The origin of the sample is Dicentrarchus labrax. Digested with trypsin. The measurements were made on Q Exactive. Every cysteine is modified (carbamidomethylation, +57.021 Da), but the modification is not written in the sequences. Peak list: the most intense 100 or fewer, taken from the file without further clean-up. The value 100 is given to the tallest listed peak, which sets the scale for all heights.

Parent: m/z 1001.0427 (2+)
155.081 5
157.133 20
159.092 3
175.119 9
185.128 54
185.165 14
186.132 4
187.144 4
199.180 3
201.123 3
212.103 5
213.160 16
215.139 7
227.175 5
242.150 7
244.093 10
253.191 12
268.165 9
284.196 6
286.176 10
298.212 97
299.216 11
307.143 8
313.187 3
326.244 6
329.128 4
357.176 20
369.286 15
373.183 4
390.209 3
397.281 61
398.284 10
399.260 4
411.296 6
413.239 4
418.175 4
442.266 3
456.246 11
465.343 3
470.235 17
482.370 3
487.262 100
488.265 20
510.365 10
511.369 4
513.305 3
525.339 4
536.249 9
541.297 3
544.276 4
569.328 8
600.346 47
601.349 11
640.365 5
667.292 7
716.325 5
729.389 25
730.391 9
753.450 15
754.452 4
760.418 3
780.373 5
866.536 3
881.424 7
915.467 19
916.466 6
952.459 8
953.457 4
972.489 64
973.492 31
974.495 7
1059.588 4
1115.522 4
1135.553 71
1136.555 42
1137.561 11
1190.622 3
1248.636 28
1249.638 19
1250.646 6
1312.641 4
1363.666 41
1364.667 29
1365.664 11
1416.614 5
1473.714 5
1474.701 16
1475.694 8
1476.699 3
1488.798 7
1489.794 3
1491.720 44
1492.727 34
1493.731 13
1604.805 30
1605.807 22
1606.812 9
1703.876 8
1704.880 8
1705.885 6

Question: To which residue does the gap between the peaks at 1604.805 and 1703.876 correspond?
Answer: Taking the difference yields 99.071, in agreement with valine (V), residue mass 99.068.

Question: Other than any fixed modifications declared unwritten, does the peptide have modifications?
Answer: No reportable modification.

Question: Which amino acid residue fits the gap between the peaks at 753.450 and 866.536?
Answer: The difference is 113.086, which corresponds to leucine or isoleucine (L/I), residue mass 113.084.

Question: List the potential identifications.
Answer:
#1 AIIVIQDIYGWELPNTR - 99%

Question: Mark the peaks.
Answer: {"175.119": "y1", "390.209": "y3", "487.262": "y4", "600.346": "y5", "729.389": "y6", "915.467": "y7", "972.489": "y8", "1135.553": "y9", "1248.636": "y10", "1363.666": "y11", "1491.720": "y12", "1604.805": "y13", "1703.876": "y14", "185.128": "b2", "298.212": "b3", "397.281": "b4", "510.365": "b5", "753.450": "b7", "866.536": "b8", "373.183": "y3-NH3", "470.235": "y4-NH3", "1473.714": "y12-H2O", "1474.701": "y12-NH3", "157.133": "a2", "369.286": "a4", "482.370": "a5", "185.165": "int. IV-CO", "199.180": "int. II-CO", "212.103": "int. PN", "213.160": "int. IV", "227.175": "int. II", "242.150": "int. IQ", "244.093": "int. QD", "326.244": "int. IIV", "357.176": "int. IQD", "456.246": "int. VIQD", "159.092": "imm W", "186.132": "b2 isotope", "299.216": "b3 isotope", "398.284": "b4 isotope", "488.265": "y4 isotope", "511.369": "b5 isotope", "601.349": "y5 isotope", "730.391": "y6 isotope", "754.452": "b7 isotope", "916.466": "y7 isotope", "973.492": "y8 isotope", "974.495": "y8 2nd isotope", "1136.555": "y9 isotope", "1137.561": "y9 2nd isotope", "1249.638": "y10 isotope", "1250.646": "y10 2nd isotope", "1364.667": "y11 isotope", "1365.664": "y11 2nd isotope", "1475.694": "y12-NH3 isotope", "1476.699": "y12-NH3 2nd isotope", "1492.727": "y12 isotope", "1493.731": "y12 2nd isotope", "1605.807": "y13 isotope", "1606.812": "y13 2nd isotope", "1704.880": "y14 isotope", "1705.885": "y14 2nd isotope"}